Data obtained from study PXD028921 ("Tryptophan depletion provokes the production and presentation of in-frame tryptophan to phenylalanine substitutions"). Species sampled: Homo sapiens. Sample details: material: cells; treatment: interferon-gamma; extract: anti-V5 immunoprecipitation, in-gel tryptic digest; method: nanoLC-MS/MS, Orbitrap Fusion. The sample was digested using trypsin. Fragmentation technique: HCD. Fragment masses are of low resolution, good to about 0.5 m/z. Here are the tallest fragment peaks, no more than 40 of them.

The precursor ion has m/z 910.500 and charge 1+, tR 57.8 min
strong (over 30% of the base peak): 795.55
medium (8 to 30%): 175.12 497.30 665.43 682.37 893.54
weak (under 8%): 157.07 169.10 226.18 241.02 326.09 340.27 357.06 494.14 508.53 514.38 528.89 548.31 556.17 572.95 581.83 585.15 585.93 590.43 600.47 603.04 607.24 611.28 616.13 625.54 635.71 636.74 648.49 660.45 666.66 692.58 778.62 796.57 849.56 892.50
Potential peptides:
  DLPAPIER	very high
Elemental formula: C40H67N11O13
Share of listed intensity explained: 64%
Backbone bonds with an ion: 3 of 7
Measured neutral mass: 909.493 Da
Order not fixed by the main ion series: P3-E7
Explained peaks:
175.12 y1
682.37 y6
795.55 y7
497.30 y4-NH3
665.43 y6-NH3
893.54 p-NH3
796.57 y7 M+1